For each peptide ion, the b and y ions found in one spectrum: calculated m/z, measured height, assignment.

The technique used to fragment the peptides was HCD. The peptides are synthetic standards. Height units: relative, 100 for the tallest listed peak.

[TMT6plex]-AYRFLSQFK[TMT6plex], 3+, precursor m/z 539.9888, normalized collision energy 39
262.176	4	y2(2+)
301.207	23	b1
310.690	45	b3(2+)
326.205	2	y3(2+)
376.276	83	y1
384.224	12	b4(2+)
440.766	6	b5(2+)
464.271	21	b2
484.282	9	b6(2+)
523.344	100	y2
548.311	22	b7(2+)
577.848	4	y7(2+)
620.372	5	b3
621.845	9	b8(2+)
651.403	29	y3
659.379	11	y8(2+)
738.435	67	y4
851.519	15	y5
880.524	3	b5
967.556	4	b6
998.587	10	y6
1095.615	4	b7

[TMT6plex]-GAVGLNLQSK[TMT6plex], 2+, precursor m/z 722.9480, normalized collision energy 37
287.192	44	b1
358.229	99	b2
376.276	74	y1
457.297	73	b3
463.308	81	y2
514.319	72	b4
591.366	56	y3
627.403	53	b5
704.450	42	y4
741.446	100	b6
818.493	45	y5
854.530	48	b7
931.577	17	y6
982.588	43	b8
988.599	67	y7
1069.620	18	b9
1087.667	44	y8
1158.704	15	y9

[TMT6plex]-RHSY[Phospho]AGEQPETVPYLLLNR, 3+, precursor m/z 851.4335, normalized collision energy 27
175.119	2	y1
289.162	2	y2
305.685	1	b3(2+)
386.271	3	b1
402.246	3	y3
444.769	9	y7(2+)
462.718	2	b5(2+)
491.229	3	b6(2+)
494.303	1	y8(2+)
515.330	4	y4
523.330	1	b2
555.750	18	b7(2+)
619.779	100	b8(2+)
628.414	4	y5
657.874	17	y11(2+)
668.306	5	b9(2+)
721.904	1	y12(2+)
732.827	21	b10(2+)
783.351	14	b11(2+)
791.477	3	y6
832.885	31	b12(2+)
888.530	79	y7
962.943	2	b14(2+)
987.599	6	y8
1019.485	2	b15(2+)
1076.027	2	b16(2+)
1084.015	1	y18(2+)
1088.646	10	y9
1110.493	6	b7
1189.591	1	b18(2+)
1217.689	3	y10
1238.552	14	b8
1314.742	27	y11
1442.800	1	y12

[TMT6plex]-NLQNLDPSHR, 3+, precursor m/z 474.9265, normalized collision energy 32
175.119	10	y1
248.635	21	y4(2+)
306.148	2	y5(2+)
312.178	3	y2
344.213	19	b1
399.210	9	y3
457.297	31	b2
496.263	100	y4
585.356	29	b3
611.290	14	y5
699.399	34	b4
724.374	3	y6
812.483	2	b5
838.417	5	y7
927.510	6	b6

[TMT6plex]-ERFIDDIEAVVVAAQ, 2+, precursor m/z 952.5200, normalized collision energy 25
147.076	20	y1
218.114	19	y2
289.151	11	y3
388.219	11	y4
487.287	6	y5
624.327	6	b8(2+)
659.846	27	b9(2+)
709.380	75	b10(2+)
758.914	100	b11(2+)
775.466	1	b4
808.448	70	b12(2+)
843.967	59	b13(2+)
879.485	24	b14(2+)
890.493	6	b5
1005.520	5	b6
1118.604	2	b7
1247.647	3	b8
1318.684	3	b9
1389.726	1	y13
1417.752	6	b10
1516.821	5	b11
1615.889	3	b12
1686.926	2	b13

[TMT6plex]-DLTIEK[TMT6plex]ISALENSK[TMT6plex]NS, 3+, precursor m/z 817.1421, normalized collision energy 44
345.197	100	b1
458.281	33	b2
559.329	64	b3
577.351	10	y3
579.860	25	b6(2+)
636.402	11	b7(2+)
664.383	10	y4
672.413	19	b4
679.918	13	b8(2+)
715.437	13	b9(2+)
771.979	3	b10(2+)
778.426	11	y5
801.456	30	b5
907.468	7	y6
1020.552	4	y7
1091.589	4	y8
1158.714	9	b6
1178.621	7	y9

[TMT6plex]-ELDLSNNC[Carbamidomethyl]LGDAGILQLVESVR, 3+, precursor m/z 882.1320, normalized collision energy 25
175.119	19	y1
274.187	6	y2
359.213	3	b1
361.219	32	y3
415.740	2	y7(2+)
472.297	9	b2
490.262	47	y4
587.324	13	b3
589.330	33	y5
592.854	2	y11(2+)
700.408	39	b4
702.414	35	y6
787.440	20	b5
830.473	54	y7
901.483	22	b6
943.557	100	y8
1015.526	21	b7
1029.536	14	y19(2+)
1056.641	17	y9
1113.663	71	y10
1175.556	24	b8
1184.700	21	y11
1288.641	19	b9
1299.727	12	y12
1345.662	5	b10
1356.748	49	y13
1460.689	7	b11
1469.832	10	y14
1531.726	8	b12
1588.747	12	b13
1701.832	6	b14
1814.916	2	b15

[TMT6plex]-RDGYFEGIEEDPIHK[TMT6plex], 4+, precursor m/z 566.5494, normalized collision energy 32
251.153	2	b2(2+)
257.171	44	y2(2+)
313.713	3	y3(2+)
362.239	31	y4(2+)
376.276	24	y1
419.753	5	y5(2+)
484.274	2	y6(2+)
499.251	6	b6(2+)
501.298	2	b2
513.335	43	y2
527.761	6	b7(2+)
548.795	3	y7(2+)
584.303	13	b8(2+)
626.419	3	y3
633.848	4	y9(2+)
648.825	14	b9(2+)
698.370	2	y10(2+)
713.346	13	b10(2+)
723.471	2	y4
770.859	100	b11(2+)
819.386	12	b12(2+)
875.928	8	b13(2+)

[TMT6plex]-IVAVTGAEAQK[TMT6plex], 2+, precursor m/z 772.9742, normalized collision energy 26
343.254	91	b1
376.276	34	y1
442.323	73	b2
504.334	22	y2
513.360	73	b3
575.371	46	y3
612.428	82	b4
704.414	21	y4
713.476	45	b5
770.497	12	b6
775.451	18	y5
832.473	60	y6
841.534	20	b7
933.520	100	y7
970.577	34	b8
1032.589	48	y8
1041.614	17	b9
1103.626	73	y9
1169.673	16	b10
1202.694	89	y10